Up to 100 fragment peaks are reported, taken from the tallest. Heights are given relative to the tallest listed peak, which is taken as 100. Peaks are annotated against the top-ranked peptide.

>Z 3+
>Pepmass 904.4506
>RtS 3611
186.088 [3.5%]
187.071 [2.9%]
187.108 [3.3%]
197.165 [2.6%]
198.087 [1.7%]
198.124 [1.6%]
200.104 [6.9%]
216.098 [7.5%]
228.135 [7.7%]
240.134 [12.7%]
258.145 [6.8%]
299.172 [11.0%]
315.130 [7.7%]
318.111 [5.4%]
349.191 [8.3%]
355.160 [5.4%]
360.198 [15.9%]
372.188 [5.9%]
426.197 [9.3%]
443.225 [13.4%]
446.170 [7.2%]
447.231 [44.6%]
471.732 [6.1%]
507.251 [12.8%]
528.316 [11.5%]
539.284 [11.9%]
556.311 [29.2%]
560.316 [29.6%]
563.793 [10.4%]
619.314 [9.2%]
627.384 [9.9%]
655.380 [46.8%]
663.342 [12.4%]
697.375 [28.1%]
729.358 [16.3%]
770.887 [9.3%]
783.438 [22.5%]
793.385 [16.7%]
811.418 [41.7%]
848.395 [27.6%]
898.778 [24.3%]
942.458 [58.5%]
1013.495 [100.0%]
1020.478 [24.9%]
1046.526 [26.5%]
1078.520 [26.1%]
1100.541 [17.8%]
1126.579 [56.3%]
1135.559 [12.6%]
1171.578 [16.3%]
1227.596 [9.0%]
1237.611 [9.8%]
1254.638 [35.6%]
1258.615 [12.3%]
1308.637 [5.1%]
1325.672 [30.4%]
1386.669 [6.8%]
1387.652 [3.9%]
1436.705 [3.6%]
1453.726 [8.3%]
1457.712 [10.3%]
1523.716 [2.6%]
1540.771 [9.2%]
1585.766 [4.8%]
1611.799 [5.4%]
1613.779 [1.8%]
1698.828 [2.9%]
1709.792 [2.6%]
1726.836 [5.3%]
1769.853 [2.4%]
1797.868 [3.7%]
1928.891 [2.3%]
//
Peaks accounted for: y3 360.20 | y4 447.23 | y5 560.32 | y6 697.38 | y6++ 349.19 | y7 811.42 | y8 942.46 | y8++ 471.73 | y9 1013.50 | y9++ 507.25 | y10 1126.58 | y10++ 563.79 | y11 1254.64 | y12 1325.67 | y12++ 663.34 | y13 1453.73 | y14 1540.77 | y14++ 770.89 | y15 1611.80 | y16 1726.84 | y17 1797.87 | y18 1928.89 | y20++ 1078.52 | y23++ 1227.60 | b2 258.15 | b3 372.19 | b4 443.23 | b5 556.31 | b6 655.38 | b7 783.44 | b10 1100.54 | b11 1171.58 | b12 1258.62 | b13 1386.67 | b14 1457.71 | b14++ 729.36 | b15 1585.77 | b15++ 793.39 | y11-NH3 1237.61 | y11-NH3++ 619.31 | y12-NH3 1308.64 | y13-NH3 1436.71 | y16-NH3 1709.79 | y19-NH3++ 1020.48 | b2-H2O 240.13 | b3-NH3 355.16 | b4-NH3 426.20 | b5-NH3 539.28 | a5 528.32 | a6 627.38 | precursor-NH3+++ 898.78 | internal NA 186.09 | internal AD 187.07 | internal SQ-H2O 198.09 | internal QA 200.10 | internal SQ 216.10 | internal VQ 228.14 | internal NAL 299.17 | internal ENA 315.13 | internal MAD 318.11 | internal QMAD 446.17
Interpretation: KENALVQMADASQAQLAMNHLSGQR 0.99
Molecular formula: C111H187N37O38S2 | Monoisotopic mass: 2710.3279 Da | Precursor error: +0.8 ppm | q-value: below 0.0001 | Source protein: Polypyrimidine tract-binding protein 3 (Ptbp3, Q8BHD7) | Protein's organism: Mus musculus | Neutral mass: 2710.330 Da | Stretches of unproven order: K1-E2, G23-R25

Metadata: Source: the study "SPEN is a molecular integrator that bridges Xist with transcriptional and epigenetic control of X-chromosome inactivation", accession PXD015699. Sample from Mus musculus. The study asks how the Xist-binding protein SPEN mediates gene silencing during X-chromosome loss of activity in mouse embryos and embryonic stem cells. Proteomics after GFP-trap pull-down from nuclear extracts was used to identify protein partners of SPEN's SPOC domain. The sample: material: nuclear extract; extract: GFP-trap immunoprecipitate. The peptides come from proteins digested with trypsin. The measurements used Q Exactive HF-X as the mass spectrometer and HCD for fragmentation.